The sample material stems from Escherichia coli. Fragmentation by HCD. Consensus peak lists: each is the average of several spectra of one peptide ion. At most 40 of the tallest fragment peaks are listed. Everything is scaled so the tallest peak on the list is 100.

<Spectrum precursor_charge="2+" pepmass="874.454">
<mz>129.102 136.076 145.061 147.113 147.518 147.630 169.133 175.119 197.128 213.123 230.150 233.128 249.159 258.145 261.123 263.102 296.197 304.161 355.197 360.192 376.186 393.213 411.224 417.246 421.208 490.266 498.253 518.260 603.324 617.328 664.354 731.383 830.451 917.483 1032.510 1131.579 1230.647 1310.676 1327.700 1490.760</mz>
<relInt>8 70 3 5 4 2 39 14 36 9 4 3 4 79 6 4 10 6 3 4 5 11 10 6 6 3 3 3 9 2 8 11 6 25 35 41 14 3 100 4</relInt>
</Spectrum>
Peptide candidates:
* SGLYPVVDSVQWIER (confident)
Modifications: none
Bond coverage: 13 of 14
Protein match: Thiamine-phosphate synthase (thiE, P30137)
Protein positions: 13-27
Residues the ladder does not order: S1-G2
Peaks accounted for:
- y1, 175.119
- y2, 304.161
- y3, 417.246
- y4, 603.324
- y5, 731.383
- y6, 830.451
- y7, 917.483
- y8, 1032.510
- y9, 1131.579
- y10, 1230.647
- y11, 1327.700
- y11^2, 664.354
- y12, 1490.760
- b2, 145.061
- b3, 258.145
- b4, 421.208
- b5, 518.260
- b6, 617.328
- y11-17, 1310.676
- a3, 230.150
- a4, 393.213
- a5, 490.266
- internal PV-28, 169.133
- internal PV, 197.128
- internal YP-28, 233.128
- internal YP, 261.123
- internal PVV, 296.197
- internal YPV, 360.192
- internal PVVD, 411.224
- internal PVVDS, 498.253
- imm(Y), 136.076